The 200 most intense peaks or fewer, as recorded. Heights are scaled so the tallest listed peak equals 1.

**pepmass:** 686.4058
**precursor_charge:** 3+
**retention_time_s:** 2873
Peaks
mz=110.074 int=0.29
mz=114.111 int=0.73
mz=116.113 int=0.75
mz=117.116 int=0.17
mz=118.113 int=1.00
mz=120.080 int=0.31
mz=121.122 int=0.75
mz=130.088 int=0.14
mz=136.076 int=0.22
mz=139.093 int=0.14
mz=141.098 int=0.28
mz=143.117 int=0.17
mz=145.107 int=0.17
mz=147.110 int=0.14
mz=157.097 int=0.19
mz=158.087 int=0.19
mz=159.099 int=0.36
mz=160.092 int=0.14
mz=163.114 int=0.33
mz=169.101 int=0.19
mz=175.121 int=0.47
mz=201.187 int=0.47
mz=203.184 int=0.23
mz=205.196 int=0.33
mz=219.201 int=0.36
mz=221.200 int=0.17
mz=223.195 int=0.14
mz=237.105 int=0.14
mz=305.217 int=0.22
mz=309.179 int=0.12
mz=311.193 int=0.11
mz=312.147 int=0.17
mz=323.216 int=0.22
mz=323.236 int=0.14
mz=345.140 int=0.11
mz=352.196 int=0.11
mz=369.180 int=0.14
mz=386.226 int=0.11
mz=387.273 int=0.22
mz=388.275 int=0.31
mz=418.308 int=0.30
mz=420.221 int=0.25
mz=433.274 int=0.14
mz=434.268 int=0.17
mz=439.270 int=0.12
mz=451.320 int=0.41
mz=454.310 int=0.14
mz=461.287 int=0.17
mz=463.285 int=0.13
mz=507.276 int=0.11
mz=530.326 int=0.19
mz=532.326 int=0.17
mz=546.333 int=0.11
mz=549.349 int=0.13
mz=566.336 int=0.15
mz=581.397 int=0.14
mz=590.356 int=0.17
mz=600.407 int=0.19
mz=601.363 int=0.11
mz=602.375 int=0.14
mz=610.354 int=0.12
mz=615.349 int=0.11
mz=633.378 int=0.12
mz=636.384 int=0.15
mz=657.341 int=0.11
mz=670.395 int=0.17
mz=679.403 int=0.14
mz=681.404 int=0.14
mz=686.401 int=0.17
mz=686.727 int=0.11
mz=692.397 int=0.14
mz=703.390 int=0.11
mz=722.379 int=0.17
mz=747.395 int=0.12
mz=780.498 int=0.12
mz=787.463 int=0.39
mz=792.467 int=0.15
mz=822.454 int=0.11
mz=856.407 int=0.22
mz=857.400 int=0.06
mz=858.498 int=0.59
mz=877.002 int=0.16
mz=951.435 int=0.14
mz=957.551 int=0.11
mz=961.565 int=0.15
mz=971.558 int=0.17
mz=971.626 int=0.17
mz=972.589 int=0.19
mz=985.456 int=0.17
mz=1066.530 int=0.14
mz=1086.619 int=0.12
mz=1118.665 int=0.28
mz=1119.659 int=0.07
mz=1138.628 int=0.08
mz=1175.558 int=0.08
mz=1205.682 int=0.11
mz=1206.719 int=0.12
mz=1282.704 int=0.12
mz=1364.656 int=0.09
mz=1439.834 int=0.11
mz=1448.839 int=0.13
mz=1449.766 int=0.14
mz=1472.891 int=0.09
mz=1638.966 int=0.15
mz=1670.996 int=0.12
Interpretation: [+304.2054]-DK[+304.2054]SFLASVVDIVR, probability 99%
PTMs: an iTRAQ 8-plex tag on the N-terminus and an iTRAQ 8-plex tag on K2 | Matched intensity: 30% | Backbone bonds with an ion: 9 of 12 | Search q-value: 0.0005 | Measured neutral mass: 2056.196 Da | Stretches of unproven order: D1-K2, V9-D10, I11-V12
Interpreted peaks: 114.111: reporter ion, 116.113: reporter ion, 117.116: reporter ion, 118.113: reporter ion, 121.122: reporter ion, 175.121: y1, 387.273: y3, 461.287: b3-H2O++, 601.363: y5, 670.395: b7-H2O++, 679.403: b7++, 787.463: y7, 858.498: y8, 1086.619: b4, 1118.665: y10, 1119.659: y10 13C, 1205.682: y11, 1439.834: b8-NH3

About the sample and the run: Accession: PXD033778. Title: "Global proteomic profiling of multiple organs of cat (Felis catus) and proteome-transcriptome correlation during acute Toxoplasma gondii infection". Sample from Felis catus. Experimental condition: time: 7 days post-infection. Proteins were digested with trypsin. Mass spectrometer used: TripleTOF 5600.